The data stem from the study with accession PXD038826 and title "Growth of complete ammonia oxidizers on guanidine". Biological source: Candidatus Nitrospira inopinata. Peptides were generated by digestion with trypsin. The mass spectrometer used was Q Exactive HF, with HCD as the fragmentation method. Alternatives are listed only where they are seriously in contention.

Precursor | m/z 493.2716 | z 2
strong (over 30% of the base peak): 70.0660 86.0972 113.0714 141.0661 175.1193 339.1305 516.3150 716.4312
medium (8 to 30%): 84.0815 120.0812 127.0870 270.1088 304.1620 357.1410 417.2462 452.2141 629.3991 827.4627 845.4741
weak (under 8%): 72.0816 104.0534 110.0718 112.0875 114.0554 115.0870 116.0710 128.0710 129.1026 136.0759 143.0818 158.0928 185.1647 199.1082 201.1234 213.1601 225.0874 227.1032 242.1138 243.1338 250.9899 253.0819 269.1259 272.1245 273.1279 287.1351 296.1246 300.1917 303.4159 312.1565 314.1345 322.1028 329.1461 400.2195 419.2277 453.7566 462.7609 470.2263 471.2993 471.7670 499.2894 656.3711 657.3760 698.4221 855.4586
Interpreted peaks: y1 +R (175.1193), y2 +E (304.1620), y3 +I (417.2462), y4 +V (516.3150), y5 +I (629.3991), y6 +S (716.4312), y7 +E (845.4741), b1 +(carb)-P (141.0661), b2 +E (270.1088), b3 +S (357.1410), b4 +I (470.2263), y1-NH3 (158.0928), y2-NH3 (287.1351), y3-NH3 (400.2195), y4-NH3 (499.2894), y6-H2O (698.4221), y7-H2O (827.4627), b3-H2O (339.1305), b4-H2O (452.2141), a1 (113.0714), a2 (242.1138), a3 (329.1461), internal IV-CO (185.1647), internal SI (201.1234), internal IV (213.1601), internal IE (243.1338), internal SIV (300.1917), imm(P) (70.0660), imm(V) (72.0816), imm(L/I) (86.0972), imm(R-NH3) (112.0875)
Best hit: (carb)-PESIVIER
Confidence: strong
Lower-ranked matches: nothing close
PTMs: carbamylation on the N-terminus
Calculated mass: 984.5240 Da
Error: +4.7 ppm
Bond coverage: 7 of 7
Protein match: dihydroneopterin aldolase (NITINOP_2001, A0A0S4KUJ3)
Taxon: Candidatus Nitrospira
Order not fixed by the main ion series: none